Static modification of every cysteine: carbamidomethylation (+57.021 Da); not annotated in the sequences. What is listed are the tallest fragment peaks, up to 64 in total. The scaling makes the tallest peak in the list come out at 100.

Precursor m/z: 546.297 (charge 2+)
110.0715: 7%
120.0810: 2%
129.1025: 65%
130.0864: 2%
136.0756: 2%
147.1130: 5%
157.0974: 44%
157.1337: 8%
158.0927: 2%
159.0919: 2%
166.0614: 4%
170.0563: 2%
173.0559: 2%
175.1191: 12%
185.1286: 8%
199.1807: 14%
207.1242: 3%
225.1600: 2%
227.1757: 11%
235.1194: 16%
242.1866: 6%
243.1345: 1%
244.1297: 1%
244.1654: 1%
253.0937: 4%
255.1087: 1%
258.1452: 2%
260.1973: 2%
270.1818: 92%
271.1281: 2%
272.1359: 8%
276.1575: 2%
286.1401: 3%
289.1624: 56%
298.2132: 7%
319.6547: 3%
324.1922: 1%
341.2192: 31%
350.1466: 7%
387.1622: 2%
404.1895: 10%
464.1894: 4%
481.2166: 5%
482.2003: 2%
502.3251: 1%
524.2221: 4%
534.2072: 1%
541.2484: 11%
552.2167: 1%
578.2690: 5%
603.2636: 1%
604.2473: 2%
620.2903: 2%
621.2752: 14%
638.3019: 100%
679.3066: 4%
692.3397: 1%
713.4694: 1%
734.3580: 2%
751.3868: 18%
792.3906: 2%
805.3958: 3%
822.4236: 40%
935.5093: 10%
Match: [+43.0058]-IIALPHDNR
Certainty: good
Other contenders: -
Mods: carbamylation on the N-terminus
Formula: C47H78N16O14
Share of listed intensity explained: 87%
Bonds covered: 8 of 8
Observed mass: 1090.579 Da
Ions assigned:
110.0715	immonium H
129.1025	a1
157.0974	b1
157.1337	int IA-CO
158.0927	y1-NH3
175.1191	y1
185.1286	int IA
207.1242	int PH-CO
235.1194	int PH
242.1866	a2
253.0937	int HD
270.1818	b2
271.1281	y4++
272.1359	y2-NH3
289.1624	y2
298.2132	int IAL
319.6547	y5++
341.2192	b3
350.1466	int PHD
387.1622	y3-NH3
404.1895	y3
464.1894	int PHDN
524.2221	y4-NH3
541.2484	y4
620.2903	y5-H2O
621.2752	y5-NH3
638.3019	y5
734.3580	y6-NH3
751.3868	y6
805.3958	y7-NH3
822.4236	y7
935.5093	y8

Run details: Sample source (organism): Homo sapiens. The sample: clinical group: histologically normal; time: adult; material: CD4+ T cells; extract: basic reversed-phase peptide fractionation; method: basic reversed-phase fractionation, LTQ Orbitrap Velos; fraction: 23. Protease used: trypsin. Fragmentation: HCD.